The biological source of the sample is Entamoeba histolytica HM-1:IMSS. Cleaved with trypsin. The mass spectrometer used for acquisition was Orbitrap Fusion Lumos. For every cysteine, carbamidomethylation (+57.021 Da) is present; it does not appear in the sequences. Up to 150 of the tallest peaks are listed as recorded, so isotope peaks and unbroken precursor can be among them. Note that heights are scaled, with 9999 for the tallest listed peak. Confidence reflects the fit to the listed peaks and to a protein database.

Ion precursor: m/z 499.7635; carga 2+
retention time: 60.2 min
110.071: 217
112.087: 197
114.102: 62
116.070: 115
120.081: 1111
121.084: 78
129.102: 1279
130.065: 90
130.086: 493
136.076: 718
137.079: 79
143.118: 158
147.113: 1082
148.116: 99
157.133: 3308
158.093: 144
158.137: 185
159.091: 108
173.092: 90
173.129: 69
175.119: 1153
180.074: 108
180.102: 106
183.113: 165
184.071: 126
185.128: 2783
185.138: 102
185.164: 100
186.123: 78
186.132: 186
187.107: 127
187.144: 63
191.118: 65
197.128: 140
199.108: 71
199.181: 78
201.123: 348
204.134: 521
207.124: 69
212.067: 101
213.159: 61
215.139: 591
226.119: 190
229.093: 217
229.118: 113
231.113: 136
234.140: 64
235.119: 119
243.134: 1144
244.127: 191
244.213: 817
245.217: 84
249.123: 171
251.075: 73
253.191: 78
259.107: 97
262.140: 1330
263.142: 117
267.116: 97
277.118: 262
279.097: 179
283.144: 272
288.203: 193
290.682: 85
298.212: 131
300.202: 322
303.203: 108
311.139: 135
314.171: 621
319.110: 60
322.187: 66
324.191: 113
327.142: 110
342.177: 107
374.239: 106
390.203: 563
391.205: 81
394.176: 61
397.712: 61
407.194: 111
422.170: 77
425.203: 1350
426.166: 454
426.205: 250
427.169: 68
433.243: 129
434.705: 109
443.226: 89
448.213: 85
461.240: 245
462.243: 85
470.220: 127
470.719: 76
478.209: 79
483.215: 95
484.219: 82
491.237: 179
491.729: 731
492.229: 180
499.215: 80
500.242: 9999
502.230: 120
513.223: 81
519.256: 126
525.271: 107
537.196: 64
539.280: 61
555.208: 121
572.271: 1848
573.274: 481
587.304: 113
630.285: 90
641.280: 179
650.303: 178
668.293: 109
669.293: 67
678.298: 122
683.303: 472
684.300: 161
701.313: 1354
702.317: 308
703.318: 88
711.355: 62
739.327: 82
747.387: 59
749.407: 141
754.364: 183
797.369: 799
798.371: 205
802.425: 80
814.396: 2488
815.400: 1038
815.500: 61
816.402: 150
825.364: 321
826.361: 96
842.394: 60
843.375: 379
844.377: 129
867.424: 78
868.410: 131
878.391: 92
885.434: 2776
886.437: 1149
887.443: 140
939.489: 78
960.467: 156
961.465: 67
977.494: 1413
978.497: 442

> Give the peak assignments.
y1 (147.113); y2 (262.140); y3 (425.203); y4 (572.271); y5 (701.313); y6 (814.396); y7 (885.434); y7++ (443.226); b2 (185.128); b3 (298.212); y1-H2O (129.102); y1-NH3 (130.086); y2-H2O (244.127); y3-H2O (407.194); y5-H2O (683.303); y6-NH3 (797.369); y7-H2O (867.424); y7-NH3 (868.410); y7-NH3++ (434.705); a2 (157.133); int LE-CO (215.139); int LE (243.134); int YD (279.097); int FY-CO (283.144); int FY (311.139); int ALE (314.171); int LEF (390.203); int FYD (426.166); int ALEF (461.240); int EFYD (555.208); imm(F) (120.081); imm(Y) (136.076); imm(F) isotope (121.084); imm(Y) isotope (137.079); y1 isotope (148.116); a2 isotope (158.137); y2 isotope (263.142); int LEF isotope (391.205); y3 isotope (426.205); int FYD isotope (427.169); int ALEF isotope (462.243); y4 isotope (573.274); y5-H2O isotope (684.300); y5 isotope (702.317); y5 2nd isotope (703.318); y6-NH3 isotope (798.371); y6 isotope (815.400); y6 2nd isotope (816.402); y7 isotope (886.437); y7 2nd isotope (887.443)

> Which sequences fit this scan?
IALEFYDK
Confidence in the match: 99%
Next best: nothing close
Probable second peptide in the scan: EFKDQALEVLM(ox)PHHGELEAVGK/5 at m/z 499.46, with y2 (204.134); b2 (277.118); y3 (303.203); y4 (374.239); y8 (802.425); y9 (939.489); b8 (961.465)